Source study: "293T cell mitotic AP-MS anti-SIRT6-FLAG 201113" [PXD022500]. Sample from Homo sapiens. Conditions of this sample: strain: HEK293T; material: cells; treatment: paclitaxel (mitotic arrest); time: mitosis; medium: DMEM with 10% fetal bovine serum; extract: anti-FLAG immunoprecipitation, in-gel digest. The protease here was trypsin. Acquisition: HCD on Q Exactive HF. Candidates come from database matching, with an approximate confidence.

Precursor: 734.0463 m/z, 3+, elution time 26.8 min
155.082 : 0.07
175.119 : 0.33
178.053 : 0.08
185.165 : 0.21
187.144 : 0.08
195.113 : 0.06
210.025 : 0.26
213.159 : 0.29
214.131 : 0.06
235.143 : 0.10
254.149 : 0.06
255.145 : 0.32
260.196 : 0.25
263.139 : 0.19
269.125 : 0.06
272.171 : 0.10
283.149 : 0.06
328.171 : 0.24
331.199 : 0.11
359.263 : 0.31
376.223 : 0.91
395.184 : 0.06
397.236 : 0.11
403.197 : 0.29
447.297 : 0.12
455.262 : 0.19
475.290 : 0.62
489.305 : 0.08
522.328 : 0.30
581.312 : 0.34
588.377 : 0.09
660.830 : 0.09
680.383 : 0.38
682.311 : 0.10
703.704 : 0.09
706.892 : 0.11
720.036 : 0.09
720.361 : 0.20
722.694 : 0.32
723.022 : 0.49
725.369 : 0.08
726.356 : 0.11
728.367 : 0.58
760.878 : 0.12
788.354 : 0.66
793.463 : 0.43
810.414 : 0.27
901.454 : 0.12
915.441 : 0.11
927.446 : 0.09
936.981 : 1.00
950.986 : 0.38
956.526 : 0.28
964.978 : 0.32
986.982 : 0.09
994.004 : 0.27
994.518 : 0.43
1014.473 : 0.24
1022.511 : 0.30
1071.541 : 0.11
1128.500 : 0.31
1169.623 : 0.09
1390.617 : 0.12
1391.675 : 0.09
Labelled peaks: 175.119 y1 +R | 272.171 y2 +P | 788.354 y6 | 760.878 y12²⁺ | 810.414 y13²⁺ +V | 936.981 y16²⁺ +PGV | 994.004 y17²⁺ +N | 214.131 b1 +(cam)-R | 328.171 b2 +N | 581.312 b5 +PGV | 680.383 b6 +V | 793.463 b7 +I | 397.236 b7²⁺ | 956.526 b8 +Y | 1169.623 b10 +VN | 706.892 b12²⁺ +SR | 915.441 b15²⁺ +PC(cam)C(cam) | 964.978 b16²⁺ +V | 255.145 y2-NH3 | 1014.473 y8-NH3 | 1128.500 y9-NH3 | 1390.617 y11-NH3 | 728.367 prec-NH3³⁺ | 155.082 int(PG) | 185.165 int(VI-CO) | 213.159 int(VI) | 235.143 int(YV-CO) | 254.149 int(PGV) | 263.139 int(YV) | 269.125 int(NPG) | 376.223 int(VIY) | 475.290 int(VVIY)
Candidate: (cam)-RNPGVVIYVNSRPC(cam)C(cam)VPR
Confidence in the match: strong, 85%
Next best: something unlisted (very weak, 15%)
Theoretical neutral mass: 2199.1153 Da; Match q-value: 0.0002; Protein: Large ribosomal subunit protein mL43 (MRPL43, Q8N983); Taxon: Homo sapiens; Observed mass: 2199.117 Da; Stretches of unproven order: P3-V5, V9-N10, S11-R12, P13-C15